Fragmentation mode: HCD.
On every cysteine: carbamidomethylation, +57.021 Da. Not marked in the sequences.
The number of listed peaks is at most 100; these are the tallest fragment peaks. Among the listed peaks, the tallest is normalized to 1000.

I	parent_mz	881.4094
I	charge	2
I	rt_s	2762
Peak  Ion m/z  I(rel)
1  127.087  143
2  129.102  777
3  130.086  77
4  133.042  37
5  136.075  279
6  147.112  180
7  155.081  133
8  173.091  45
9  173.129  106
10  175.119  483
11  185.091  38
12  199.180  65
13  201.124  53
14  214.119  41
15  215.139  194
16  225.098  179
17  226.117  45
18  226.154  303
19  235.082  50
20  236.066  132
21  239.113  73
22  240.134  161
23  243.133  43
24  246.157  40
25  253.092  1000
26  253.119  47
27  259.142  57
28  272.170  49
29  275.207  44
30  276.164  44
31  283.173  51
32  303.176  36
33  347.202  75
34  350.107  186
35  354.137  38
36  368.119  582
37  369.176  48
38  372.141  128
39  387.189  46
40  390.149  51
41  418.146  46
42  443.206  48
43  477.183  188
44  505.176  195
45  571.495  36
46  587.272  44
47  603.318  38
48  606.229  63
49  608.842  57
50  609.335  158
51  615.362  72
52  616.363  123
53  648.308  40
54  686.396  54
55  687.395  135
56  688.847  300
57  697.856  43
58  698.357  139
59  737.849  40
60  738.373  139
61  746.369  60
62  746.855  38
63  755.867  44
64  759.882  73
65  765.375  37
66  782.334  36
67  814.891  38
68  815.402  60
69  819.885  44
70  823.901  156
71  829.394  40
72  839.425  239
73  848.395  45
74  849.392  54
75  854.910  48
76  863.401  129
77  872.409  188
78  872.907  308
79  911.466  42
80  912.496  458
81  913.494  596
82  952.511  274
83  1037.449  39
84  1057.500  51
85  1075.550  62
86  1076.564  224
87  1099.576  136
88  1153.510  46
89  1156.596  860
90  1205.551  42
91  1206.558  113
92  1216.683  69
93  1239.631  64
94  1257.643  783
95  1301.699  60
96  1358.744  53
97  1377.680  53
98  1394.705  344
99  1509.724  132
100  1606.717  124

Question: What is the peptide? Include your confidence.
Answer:
#1 DHDHTGFLTEYVATR (99%)

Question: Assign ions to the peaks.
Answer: 175.12 -> y1, 276.16 -> y2, 347.20 -> y3, 609.34 -> y5, 738.37 -> y6, 839.43 -> y7, 952.51 -> y8, 1099.58 -> y9, 1156.60 -> y10, 1257.64 -> y11, 1394.71 -> y12, 697.86 -> y12 2+, 1509.72 -> y13, 823.90 -> y14 2+, 253.09 -> b2, 368.12 -> b3, 505.18 -> b4, 606.23 -> b5, 259.14 -> y2-NH3, 1239.63 -> y11-H2O, 1377.68 -> y12-NH3, 688.85 -> y12-H2O 2+, 746.37 -> y13-H2O 2+, 746.86 -> y13-NH3 2+, 814.89 -> y14-H2O 2+, 235.08 -> b2-H2O, 350.11 -> b3-H2O, 225.10 -> a2, 477.18 -> a4, 872.41 -> parent-H2O 2+, 872.91 -> parent-NH3 2+, 155.08 -> int. AT-H2O, 173.09 -> int. AT, 215.14 -> int. LT, 239.11 -> int. HT, 390.15 -> int. HDH, 443.21 -> int. HTGF, 136.08 -> imm(Y)

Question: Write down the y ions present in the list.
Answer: y1, y2, y3, y5, y6, y7, y8, y9, y10, y11, y12, y13 and y14.

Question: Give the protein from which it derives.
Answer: Mitogen-activated protein kinase 1 (MAPK1, P28482), residues 177 to 191.

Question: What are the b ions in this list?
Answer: b2, b3, b4 and b5.